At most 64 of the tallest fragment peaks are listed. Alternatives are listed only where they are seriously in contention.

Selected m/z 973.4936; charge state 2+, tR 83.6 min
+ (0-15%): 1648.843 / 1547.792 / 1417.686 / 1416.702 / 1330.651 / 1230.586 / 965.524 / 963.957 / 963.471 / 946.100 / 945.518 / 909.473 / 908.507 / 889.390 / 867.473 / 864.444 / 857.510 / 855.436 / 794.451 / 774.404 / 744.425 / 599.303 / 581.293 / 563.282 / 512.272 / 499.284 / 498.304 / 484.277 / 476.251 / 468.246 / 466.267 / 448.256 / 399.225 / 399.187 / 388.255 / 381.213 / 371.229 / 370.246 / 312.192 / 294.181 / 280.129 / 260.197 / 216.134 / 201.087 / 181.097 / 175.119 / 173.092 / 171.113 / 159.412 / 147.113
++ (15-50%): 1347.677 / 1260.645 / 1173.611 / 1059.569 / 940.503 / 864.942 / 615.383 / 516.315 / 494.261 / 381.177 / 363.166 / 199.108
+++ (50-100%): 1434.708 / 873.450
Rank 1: EAPTLSSSNSDLEVQQLK
Estimated confidence: 0.99
Calculated mass: 1944.9640 Da
Mass error: +4.4 ppm
Matched intensity: 80%
Backbone bonds with an ion: 15 of 17
Order taken from the database: E1-A2, S10-D11
Marked peaks:
| m/z | ion |
|---|---|
| 147.113 | y1 |
| 171.113 | internal PT-CO |
| 173.092 | a2 |
| 181.097 | internal PT-H2O |
| 199.108 | internal PT |
| 201.087 | b2 |
| 260.197 | y2 |
| 280.129 | b3-H2O |
| 294.181 | internal PTL-H2O |
| 312.192 | internal PTL |
| 370.246 | y3-H2O |
| 371.229 | y3-NH3 |
| 381.177 | b4-H2O |
| 388.255 | y3 |
| 399.187 | b4 |
| 399.225 | internal PTLS |
| 484.277 | a5 |
| 494.261 | b5-H2O |
| 498.304 | y4-H2O |
| 499.284 | y4-NH3 |
| 512.272 | b5 |
| 516.315 | y4 |
| 581.293 | b6-H2O |
| 599.303 | b6 |
| 615.383 | y5 |
| 744.425 | y6 |
| 774.404 | y14++ |
| 857.510 | y7 |
| 864.444 | y16-H2O++ |
| 864.942 | y16-NH3++ |
| 873.450 | y16++ |
| 1059.569 | y9 |
| 1173.611 | y10 |
| 1260.645 | y11 |
| 1330.651 | y12-NH3 |
| 1347.677 | y12 |
| 1416.702 | y13-H2O |
| 1417.686 | y13-NH3 |
| 1434.708 | y13 |
| 1547.792 | y14 |
| 1648.843 | y15 |

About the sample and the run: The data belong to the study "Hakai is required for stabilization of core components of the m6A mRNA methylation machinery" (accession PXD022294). Taxonomy: Drosophila melanogaster. Experimental condition: strain: S2R+; material: cells; silac mix: Hakai knockdown (heavy) vs lacZ control knockdown (light), forward. Protein cleavage by trypsin. Instrument = Q Exactive Plus; fragmentation = HCD.